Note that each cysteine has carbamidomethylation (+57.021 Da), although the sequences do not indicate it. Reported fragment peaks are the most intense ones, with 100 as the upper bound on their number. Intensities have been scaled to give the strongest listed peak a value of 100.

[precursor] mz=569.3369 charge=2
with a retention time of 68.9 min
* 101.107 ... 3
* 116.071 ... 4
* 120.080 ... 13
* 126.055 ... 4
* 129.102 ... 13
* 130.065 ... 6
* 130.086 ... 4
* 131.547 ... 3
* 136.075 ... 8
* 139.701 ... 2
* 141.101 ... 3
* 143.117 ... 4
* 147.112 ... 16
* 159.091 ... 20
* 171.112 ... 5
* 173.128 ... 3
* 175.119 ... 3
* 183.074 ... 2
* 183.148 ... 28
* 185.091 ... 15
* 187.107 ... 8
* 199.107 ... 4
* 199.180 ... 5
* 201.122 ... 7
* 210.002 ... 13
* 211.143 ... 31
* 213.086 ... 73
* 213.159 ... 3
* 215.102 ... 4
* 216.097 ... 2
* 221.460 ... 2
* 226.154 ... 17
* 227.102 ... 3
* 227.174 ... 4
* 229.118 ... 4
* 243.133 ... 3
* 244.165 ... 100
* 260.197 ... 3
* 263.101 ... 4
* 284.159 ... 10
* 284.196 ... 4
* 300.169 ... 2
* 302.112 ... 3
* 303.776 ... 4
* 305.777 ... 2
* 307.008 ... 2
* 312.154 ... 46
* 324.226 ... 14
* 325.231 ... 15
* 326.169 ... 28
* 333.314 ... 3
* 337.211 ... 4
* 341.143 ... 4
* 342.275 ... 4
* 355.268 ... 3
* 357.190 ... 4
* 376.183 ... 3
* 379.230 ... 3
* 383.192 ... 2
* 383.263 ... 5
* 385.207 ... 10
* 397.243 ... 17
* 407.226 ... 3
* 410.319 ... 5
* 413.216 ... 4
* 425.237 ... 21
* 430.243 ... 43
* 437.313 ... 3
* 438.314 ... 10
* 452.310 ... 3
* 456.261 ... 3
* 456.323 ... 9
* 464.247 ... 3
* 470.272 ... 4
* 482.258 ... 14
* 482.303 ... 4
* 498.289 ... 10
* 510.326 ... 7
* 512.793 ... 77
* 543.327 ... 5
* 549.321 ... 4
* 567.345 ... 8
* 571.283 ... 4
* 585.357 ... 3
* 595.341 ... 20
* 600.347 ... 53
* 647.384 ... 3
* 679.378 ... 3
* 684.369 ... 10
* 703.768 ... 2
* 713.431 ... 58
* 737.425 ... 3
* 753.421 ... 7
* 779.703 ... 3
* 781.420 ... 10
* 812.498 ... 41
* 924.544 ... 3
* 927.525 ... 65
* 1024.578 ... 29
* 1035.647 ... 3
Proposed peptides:
  LPDVLGIWPK, 99%
PTMs: none
Formula: C56H88N12O13
Calculated mass: 1136.6594 Da
Precursor error: -0.1 ppm
Explained intensity: 75%
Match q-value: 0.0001
Observed mass: 1136.659 Da
Peptide ends: one end was not made by the enzyme
Interpreted peaks: 101.11 is immonium K, 129.10 is y1-H2O, 130.09 is y1-NH3, 143.12 is internal-LG-CO, 147.11 is y1, 159.09 is immonium W, 171.11 is internal-LG, 183.15 is a2, 185.09 is internal-PD-CO, 187.11 is internal-DV-CO, 211.14 is b2, 213.09 is internal-PD, 213.16 is internal-VL, 215.10 is internal-DV, 226.15 is y2-H2O, 244.17 is y2, 284.20 is internal-LGI, 300.17 is internal-IW, 312.15 is internal-PDV, 326.17 is b3, 357.19 is internal-GIW, 383.26 is internal-VLGI, 385.21 is internal-DVLG, 397.24 is a4, 407.23 is b4-H2O, 413.22 is y3-NH3, 425.24 is b4, 430.24 is y3, 470.27 is internal-LGIW, 482.26 is internal-PDVLG, 512.79 is y9++, 543.33 is y4, 567.35 is a6, 595.34 is b6, 600.35 is y5, 713.43 is y6, 812.50 is y7, 927.53 is y8, 1024.58 is y9

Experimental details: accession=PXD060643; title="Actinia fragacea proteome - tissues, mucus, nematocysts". Species of origin: Actinia fragacea. Conditions of this sample: extract: SDT buffer protein extract, trypsin digest. Digestion protease: trypsin. The fragmentation method was HCD, and the measurements were made on Q Exactive HF.